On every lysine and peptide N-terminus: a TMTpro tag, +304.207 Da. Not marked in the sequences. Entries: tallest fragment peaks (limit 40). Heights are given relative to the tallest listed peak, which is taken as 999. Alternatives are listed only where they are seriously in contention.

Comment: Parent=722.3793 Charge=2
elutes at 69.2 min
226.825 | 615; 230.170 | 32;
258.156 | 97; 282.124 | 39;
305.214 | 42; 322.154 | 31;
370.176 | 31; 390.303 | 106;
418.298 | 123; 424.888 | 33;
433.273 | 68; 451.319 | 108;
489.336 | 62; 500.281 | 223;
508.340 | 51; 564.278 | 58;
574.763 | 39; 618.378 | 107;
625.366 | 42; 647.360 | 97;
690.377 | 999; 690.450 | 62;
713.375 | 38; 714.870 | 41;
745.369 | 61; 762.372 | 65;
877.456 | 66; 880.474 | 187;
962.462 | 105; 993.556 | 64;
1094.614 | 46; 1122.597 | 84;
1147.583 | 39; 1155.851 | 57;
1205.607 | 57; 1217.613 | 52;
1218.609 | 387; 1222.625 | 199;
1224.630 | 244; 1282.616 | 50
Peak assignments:
y2-CH4SO 258.156
whole tag 305.214
y2 322.154
a1 390.303
b1 418.298
b2 489.336
y4-CH4SO 500.281
y4 564.278
b3 618.378
p-CH4SO++ 690.377
p-H2O++ 713.375
y6-CH4SO 762.372
b5 880.474
y8-CH4SO 962.462
b6 993.556
b7 1122.597
Best match: IAEFDLEM(ox)R
Confidence in the match: 99%
Molecular formula: C57[13C]7H103N13[15N]2O20S | Explained intensity: 49% | Backbone bonds with an ion: 6 of 8 | Protein: ATP-dependent DNA helicase RecG (recG, Q6MKR1) | Residues: 623-631 | Taxon: Bdellovibrio bacteriovorus | Neutral mass: 1442.744 Da | Order not fixed by the main ion series: F4-D5, M8-R9

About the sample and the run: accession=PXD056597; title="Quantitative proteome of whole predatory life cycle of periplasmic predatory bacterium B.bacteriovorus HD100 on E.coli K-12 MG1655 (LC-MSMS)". Source species: Bdellovibrio bacteriovorus HD100. Sample conditions: strain: HD100 and K-12 MG1655; material: cell pellet; genotype: wild type; medium: Ca/HEPES buffer. The protease used was trypsin. The data come from Orbitrap Fusion Lumos.